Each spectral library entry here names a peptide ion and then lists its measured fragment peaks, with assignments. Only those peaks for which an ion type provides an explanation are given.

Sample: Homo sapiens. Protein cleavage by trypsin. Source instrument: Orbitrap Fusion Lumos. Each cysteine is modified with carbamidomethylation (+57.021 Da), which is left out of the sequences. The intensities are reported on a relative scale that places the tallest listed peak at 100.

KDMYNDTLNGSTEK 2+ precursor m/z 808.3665
-----
129.102 : 98 [y1-H2O]
130.087 : 26 [y1-NH3]
147.113 : 37 [y1]
226.119 : 26 [b2-H2O]
227.104 : 24 [b2-NH3]
244.129 : 44 [b2]
258.146 : 27 [y2-H2O]
521.258 : 45 [y5]
635.299 : 45 [y6]
767.305 : 35 [b6]
799.375 : 55 [parent-H2O²⁺]
849.440 : 45 [y8]
964.453 : 59 [y9]
1078.500 : 100 [y10]
1241.566 : 57 [y11]
1487.651 : 56 [y13]
-----
Match confidence: 99%